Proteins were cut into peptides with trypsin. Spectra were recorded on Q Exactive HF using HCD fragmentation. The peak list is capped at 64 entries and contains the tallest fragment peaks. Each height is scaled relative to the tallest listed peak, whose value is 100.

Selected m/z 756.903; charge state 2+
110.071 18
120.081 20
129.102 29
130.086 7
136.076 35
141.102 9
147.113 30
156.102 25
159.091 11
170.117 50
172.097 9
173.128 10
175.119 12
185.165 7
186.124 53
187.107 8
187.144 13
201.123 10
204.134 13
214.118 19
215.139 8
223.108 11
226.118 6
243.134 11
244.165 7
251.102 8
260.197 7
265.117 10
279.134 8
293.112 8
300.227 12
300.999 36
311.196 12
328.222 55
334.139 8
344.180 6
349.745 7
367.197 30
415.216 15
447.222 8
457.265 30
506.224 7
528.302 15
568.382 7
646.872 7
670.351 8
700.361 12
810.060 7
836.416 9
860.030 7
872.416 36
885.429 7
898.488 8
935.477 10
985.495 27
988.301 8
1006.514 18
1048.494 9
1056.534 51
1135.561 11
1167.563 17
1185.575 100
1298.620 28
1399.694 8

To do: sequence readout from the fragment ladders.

The neutral mass of the precursor (m/z 756.903, 2+) is 1511.791 Da.

y-ion ladder, read starting at the C-terminus, from H2O plus a proton (19.018):
y1 147.113: +128.095 = K
y2 204.134: +57.021 = G
y3 367.197: +163.063 = Y
y? 670.351: +303.154 = a gap that fits F + R, or M(+15.99) + R (order open)
y? 872.416: +202.065 = a gap that fits A + M, or C + V, or D + S (order open)
y? 985.495: +113.079 = L/I
y? 1056.534: +71.039 = A
y? 1185.575: +129.041 = E
y? 1399.694: +214.119 = a gap that fits L/I + T (order open)
Last y ion to MH+: 113.10 = L/I

b ladder from the N-terminus, baseline proton = 1.007:
b? 328.222: +327.215 = an unresolved gap
b? 457.265: +129.043 = E
b? 528.302: +71.037 = A

That gives L[214.119 Da]EAL[202.065 Da][303.154 Da]YGK; these steps do not settle the rest. Read L as L or I.

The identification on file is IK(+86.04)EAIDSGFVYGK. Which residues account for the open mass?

Gap 214.119 -> K(+86.04) (214.132)
Gap 202.065 -> DS (202.059)
Gap 303.154 -> GFV (303.158)
Peptide mass: 1511.787 Da (calculated).

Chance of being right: 90%
Peak assignments: [(120.081, "immonium F"), (129.102, "y1-H2O"), (130.086, "y1-NH3"), (136.076, "immonium Y"), (147.113, "y1"), (186.124, "y2-H2O"), (187.107, "y2-NH3"), (204.134, "y2"), (300.227, "a2"), (311.196, "b2-NH3"), (328.222, "b2"), (344.180, "int. K(+86.04)E"), (367.197, "y3"), (415.216, "int. K(+86.04)EA"), (457.265, "b3"), (528.302, "b4"), (670.351, "y6"), (700.361, "y12^2"), (872.416, "y8"), (985.495, "y9"), (1056.534, "y10"), (1167.563, "y11-H2O"), (1185.575, "y11"), (1399.694, "y12")]